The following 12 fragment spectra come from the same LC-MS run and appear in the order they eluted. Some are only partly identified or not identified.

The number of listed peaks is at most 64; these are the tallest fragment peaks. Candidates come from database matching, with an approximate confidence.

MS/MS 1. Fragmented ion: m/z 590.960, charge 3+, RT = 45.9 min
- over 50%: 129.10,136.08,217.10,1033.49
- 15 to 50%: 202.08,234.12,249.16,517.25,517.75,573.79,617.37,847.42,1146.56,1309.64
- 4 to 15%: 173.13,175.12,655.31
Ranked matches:
#1 LSNFYLGEDDKQVSR	probable
Bonds covered: 6 of 14 | Protein's organism: Streptococcus mutans
Fragment assignments: {"immonium Y": 136.08, "y9+": 1033.49, "y10+": 1146.56, "y10++": 573.79, "y7+": 847.42, "y11+": 1309.64, "y5+": 617.37, "y9++ M+1": 517.75, "y9++": 517.25, "int SN": 202.08, "y1+": 175.12, "y11++": 655.31, "a2+": 173.13}

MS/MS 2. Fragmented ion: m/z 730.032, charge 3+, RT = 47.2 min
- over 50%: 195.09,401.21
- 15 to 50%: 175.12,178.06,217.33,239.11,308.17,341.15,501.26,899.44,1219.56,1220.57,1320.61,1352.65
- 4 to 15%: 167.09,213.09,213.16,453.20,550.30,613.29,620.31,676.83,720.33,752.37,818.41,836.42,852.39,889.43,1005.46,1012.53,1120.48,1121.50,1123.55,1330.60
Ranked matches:
#1 GHILEQGTPDQLFNHPQEK	probable
Bonds covered: 8 of 18 | Protein's organism: Streptococcus mutans
Fragment assignments: {"b2+": 195.09, "b3+": 308.17, "y4+": 501.26, "y11+": 1352.65, "y7+": 899.44, "int PDQ": 341.15, "a2+": 167.09, "y6+": 752.37, "b8+": 836.42, "b5+": 550.30, "y5-H2O+": 620.31, "int PD": 213.09, "y11++": 676.83, "y9-NH3+": 1123.55, "y8+": 1012.53, "b8-H2O+": 818.41}

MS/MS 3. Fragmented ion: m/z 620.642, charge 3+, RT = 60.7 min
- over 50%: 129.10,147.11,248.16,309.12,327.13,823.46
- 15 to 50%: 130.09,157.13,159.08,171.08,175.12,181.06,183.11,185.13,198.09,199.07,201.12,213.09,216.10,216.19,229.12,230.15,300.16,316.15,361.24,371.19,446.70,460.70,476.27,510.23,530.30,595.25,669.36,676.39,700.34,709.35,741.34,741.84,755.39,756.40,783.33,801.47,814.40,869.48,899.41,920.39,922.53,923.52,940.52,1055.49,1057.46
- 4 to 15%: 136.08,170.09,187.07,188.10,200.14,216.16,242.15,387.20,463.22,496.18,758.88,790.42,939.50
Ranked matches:
#1 QSQVENDHVFSIDLTK	confident
Bonds covered: 11 of 15 | Protein's organism: Streptococcus mutans
Fragment assignments: {"y7+": 823.46, "y2+": 248.16, "y1-H2O+": 129.10, "b3-NH3+": 327.13, "y1+": 147.11, "b7-H2O+": 783.33, "y3+": 361.24, "y8+": 922.53, "y1-NH3+": 130.09, "b8-H2O++": 460.70, "y6+": 676.39, "int SI-H2O": 183.11, "b2-H2O+": 198.09, "b2+": 216.10, "y4+": 476.27, "y12-H2O++": 700.34, "y9++": 530.30, "int VE": 229.12, "y12++": 709.35, "int SI": 201.12, "y14-NH3++": 814.40, "b13-NH3++": 741.84, "b2-NH3+": 199.07, "y2-H2O+": 230.15, "b8-H2O+": 920.39, "b13-H2O++": 741.34, "b9-H2O++": 510.23, "int ENDH": 496.18, "y13++": 758.88, "a2+": 188.10}

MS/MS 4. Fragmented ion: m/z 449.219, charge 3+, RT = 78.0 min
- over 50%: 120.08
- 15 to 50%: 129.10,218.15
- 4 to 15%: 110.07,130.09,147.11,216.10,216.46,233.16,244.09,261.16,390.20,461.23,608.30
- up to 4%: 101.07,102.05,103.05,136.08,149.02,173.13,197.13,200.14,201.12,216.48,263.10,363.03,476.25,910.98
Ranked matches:
#1 FLSQFDFAGDAK	confident
Bonds covered: 7 of 11 | Protein's organism: Streptococcus mutans
Fragment assignments: {"immonium F": 120.08, "y2+": 218.15, "y1-H2O+": 129.10, "y5+": 461.23, "a2+": 233.16, "y4+": 390.20, "y1+": 147.11, "y6+": 608.30, "b2+": 261.16, "y1-NH3+": 130.09, "int SQ": 216.10, "int AGD": 244.09, "int FD": 263.10, "y2-H2O+": 200.14, "b4+": 476.25, "y2-NH3+": 201.12, "immonium Q": 101.07}

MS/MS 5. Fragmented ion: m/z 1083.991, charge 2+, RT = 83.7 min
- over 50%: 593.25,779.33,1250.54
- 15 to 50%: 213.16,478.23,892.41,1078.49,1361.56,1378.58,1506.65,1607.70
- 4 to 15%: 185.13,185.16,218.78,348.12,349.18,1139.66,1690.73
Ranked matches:
#1 VLAEM[Oxidation]TQQGDWIWDESSR	confident
Bonds covered: 10 of 17 | Protein's organism: Streptococcus mutans
Fragment assignments: {"y6+": 779.33, "y10+": 1250.54, "y5+": 593.25, "y8+": 1078.49, "y4+": 478.23, "y7+": 892.41, "y13+": 1607.70, "b2+": 213.16, "y12+": 1506.65, "a2+": 185.16, "y14-CH4SO+": 1690.73, "y3+": 349.18, "int AEM[Oxidation]": 348.12, "int LA": 185.13}

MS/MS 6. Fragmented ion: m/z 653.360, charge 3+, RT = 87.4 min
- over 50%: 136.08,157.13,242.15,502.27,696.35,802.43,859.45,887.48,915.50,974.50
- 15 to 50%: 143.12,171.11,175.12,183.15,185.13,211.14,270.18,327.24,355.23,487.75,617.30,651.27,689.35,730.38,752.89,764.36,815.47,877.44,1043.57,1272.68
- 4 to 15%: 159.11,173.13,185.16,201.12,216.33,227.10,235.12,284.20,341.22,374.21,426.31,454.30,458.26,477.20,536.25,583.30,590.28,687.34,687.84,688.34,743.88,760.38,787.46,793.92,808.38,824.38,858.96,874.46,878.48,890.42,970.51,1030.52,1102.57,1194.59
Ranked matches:
#1 IGAVEM[Oxidation]LAPTLLTADLWK	probable
Bonds covered: 5 of 17 | Protein's organism: Streptococcus mutans
Fragment assignments: {"b3+": 242.15, "b6+": 617.30, "b7+": 730.38, "a2+": 143.12, "y9-NH3+": 1043.57, "b2+": 171.11, "b4+": 341.22, "y15++": 858.96}
Another precursor seems to contribute: LGYPLLDEMTR (2+), giving y1+ 175.12, y4+ 536.25, y5+ 651.27, y6+ 764.36, y7+ 877.44, y8+ 974.50, y10+ 1194.59

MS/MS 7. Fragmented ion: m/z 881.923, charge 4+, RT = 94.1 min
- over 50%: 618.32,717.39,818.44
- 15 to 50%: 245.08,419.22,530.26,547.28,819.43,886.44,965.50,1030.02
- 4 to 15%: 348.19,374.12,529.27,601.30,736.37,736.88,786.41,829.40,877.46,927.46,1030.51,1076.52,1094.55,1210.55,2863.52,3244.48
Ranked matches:
#1 VDRETGKVTNEIEWLTADEEDEFTVAQANSK	probable
Bonds covered: 12 of 30 | Protein's organism: Streptococcus mutans
Fragment assignments: {"y6+": 618.32, "y8+": 818.44, "y7+": 717.39, "y4+": 419.22, "y9+": 965.50, "int DE": 245.08, "y5+": 547.28, "y5-NH3+": 530.26, "y10-H2O+": 1076.52, "b14++": 829.40, "y10+": 1094.55, "y3+": 348.19, "int DEE": 374.12, "b13++": 736.37, "b5+": 601.30, "b16-H2O++": 927.46, "b7+": 786.41, "y5-H2O+": 529.27}

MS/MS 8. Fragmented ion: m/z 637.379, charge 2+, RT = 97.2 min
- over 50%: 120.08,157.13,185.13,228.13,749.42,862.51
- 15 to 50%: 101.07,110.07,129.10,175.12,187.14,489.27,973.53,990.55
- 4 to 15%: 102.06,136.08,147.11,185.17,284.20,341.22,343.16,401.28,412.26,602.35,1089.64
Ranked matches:
#1 ALVQIFLNEVK	confident
Bonds covered: 7 of 10 | Protein's organism: Streptococcus mutans
Fragment assignments: {"b2+": 185.13, "a2+": 157.13, "int VQ": 228.13, "immonium F": 120.08, "y6+": 749.42, "y7+": 862.51, "y1-H2O+": 129.10, "immonium Q": 101.07, "y4+": 489.27, "y8-NH3+": 973.53, "y8+": 990.55, "b4+": 412.26, "int LVQ": 341.22, "y9+": 1089.64, "y1+": 147.11, "b3+": 284.20, "immonium E": 102.06, "y5+": 602.35, "int NEV": 343.16}

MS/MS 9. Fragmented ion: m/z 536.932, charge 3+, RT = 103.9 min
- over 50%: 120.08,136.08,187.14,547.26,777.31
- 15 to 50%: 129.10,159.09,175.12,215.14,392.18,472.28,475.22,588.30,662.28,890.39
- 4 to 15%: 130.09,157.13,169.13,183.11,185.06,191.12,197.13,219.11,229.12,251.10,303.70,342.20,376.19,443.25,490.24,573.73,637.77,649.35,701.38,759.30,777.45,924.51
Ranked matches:
#1 TILDYLIDDGNSNR	confident
Bonds covered: 9 of 13 | Protein's organism: Streptococcus mutans
Fragment assignments: {"y7+": 777.31, "a2+": 187.14, "y5+": 547.26, "immonium Y": 136.08, "y6+": 662.28, "y1+": 175.12, "y8+": 890.39, "b5-H2O+": 588.30, "int LDY": 392.18, "b2+": 215.14, "b4+": 443.25, "b2-H2O+": 197.13, "y7-H2O+": 759.30, "int ILD": 342.20, "y4+": 490.24, "b6-H2O+": 701.38, "int LD": 229.12, "y3+": 376.19}

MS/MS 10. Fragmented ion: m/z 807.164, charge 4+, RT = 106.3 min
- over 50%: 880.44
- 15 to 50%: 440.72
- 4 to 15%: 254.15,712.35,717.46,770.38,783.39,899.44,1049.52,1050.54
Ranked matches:
#1 LAEASAQDLITWSDGKAFVATGIPADTVSYK	possible
Fragment assignments: {"y8+": 880.44, "y8++": 440.72, "y10+": 1050.54, "y7+": 783.39, "b9+": 899.44, "y6+": 712.35}

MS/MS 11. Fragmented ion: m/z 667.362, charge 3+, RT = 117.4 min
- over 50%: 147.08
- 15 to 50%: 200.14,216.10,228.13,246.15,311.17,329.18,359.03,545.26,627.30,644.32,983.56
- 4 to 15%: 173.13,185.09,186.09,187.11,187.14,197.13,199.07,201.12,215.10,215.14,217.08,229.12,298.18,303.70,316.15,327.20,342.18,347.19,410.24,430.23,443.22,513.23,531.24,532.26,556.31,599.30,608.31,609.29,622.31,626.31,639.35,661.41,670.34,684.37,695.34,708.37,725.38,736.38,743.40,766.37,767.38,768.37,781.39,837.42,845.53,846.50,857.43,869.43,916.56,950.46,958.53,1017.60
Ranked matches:
#1 VDTTNLVNAGLTNINLTVQ	confident
Bonds covered: 9 of 18 | Protein's organism: Streptococcus mutans
Fragment assignments: {"y1+": 147.08, "y2-H2O+": 228.13, "y2+": 246.15, "b6+": 644.32, "y3-H2O+": 329.18, "int TN": 216.10, "b6-NH3+": 627.30, "b2+": 215.10, "b6-H2O+": 626.31, "b7+": 743.40, "b7-H2O+": 725.38, "int TV-CO": 173.13, "y3+": 347.19, "b5+": 531.24, "int NA": 186.09, "int LT": 215.14, "int TV": 201.12, "b5-H2O+": 513.23, "int TNIN": 443.22, "int LT-H2O": 197.13, "int TTNL": 430.23, "y5-H2O+": 556.31, "int DT": 217.08, "y2-NH3+": 229.12, "int NIN": 342.18, "a2+": 187.11, "int NLV": 327.20, "int LT-CO": 187.14, "b8+": 857.43, "b3+": 316.15, "int DT-H2O": 199.07}

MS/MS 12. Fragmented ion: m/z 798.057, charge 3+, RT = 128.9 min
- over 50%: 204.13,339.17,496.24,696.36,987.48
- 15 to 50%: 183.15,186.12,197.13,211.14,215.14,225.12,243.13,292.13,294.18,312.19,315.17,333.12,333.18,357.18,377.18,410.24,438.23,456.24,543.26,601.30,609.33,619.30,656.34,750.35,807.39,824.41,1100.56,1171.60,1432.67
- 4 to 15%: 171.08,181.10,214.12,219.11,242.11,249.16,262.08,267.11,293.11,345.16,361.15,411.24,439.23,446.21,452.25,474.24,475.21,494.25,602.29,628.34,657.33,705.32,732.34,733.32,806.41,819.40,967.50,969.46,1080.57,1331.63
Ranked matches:
#1 ELNVYMPITC[Carbamidomethyl]AIYQSIYEGK	confident
Bonds covered: 15 of 19 | Protein's organism: Streptococcus mutans
Fragment assignments: {"y8+": 987.48, "y4+": 496.24, "y6+": 696.36, "b3-H2O+": 339.17, "y2+": 204.13, "b3+": 357.18, "a2+": 215.14, "b6+": 750.35, "y9+": 1100.56, "y7+": 824.41, "int PI-CO": 183.15, "b4-H2O+": 438.23, "y7-NH3+": 807.39, "y3-H2O+": 315.17, "y3+": 333.18, "y2-H2O+": 186.12, "int PITC[Carbamidomethyl]A": 543.26, "y12+": 1432.67, "y10+": 1171.60, "int PIT-H2O": 294.18, "int PIT": 312.19, "b2-H2O+": 225.12, "b5-H2O+": 601.30, "b4+": 456.24, "int YQ": 292.13, "int PI": 211.14, "int PITC[Carbamidomethyl]AI": 656.34, "b2+": 243.13, "b5+": 619.30, "int NVY": 377.18, "int TC[Carbamidomethyl]A": 333.12, "int YE": 293.11, "b6-NH3+": 733.32, "y11+": 1331.63, "int NV": 214.12, "int TC[Carbamidomethyl]": 262.08, "y7-H2O+": 806.41, "int C[Carbamidomethyl]AI": 345.16, "int ITC[Carbamidomethyl]A": 446.21, "b6-H2O+": 732.34, "y8-H2O+": 969.46}

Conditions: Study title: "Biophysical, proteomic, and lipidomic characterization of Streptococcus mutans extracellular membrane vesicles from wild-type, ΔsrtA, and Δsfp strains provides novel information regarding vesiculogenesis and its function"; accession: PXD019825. Organism of origin: Streptococcus mutans serotype C. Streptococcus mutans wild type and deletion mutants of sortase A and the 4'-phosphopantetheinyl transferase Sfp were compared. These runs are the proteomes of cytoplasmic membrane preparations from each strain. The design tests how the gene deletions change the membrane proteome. Sample details: material: cytoplasmic membrane; medium: Terleckyj defined medium; genotype: srtA deletion. The proteins had been digested by trypsin. Instrument for these spectra: Q Exactive HF.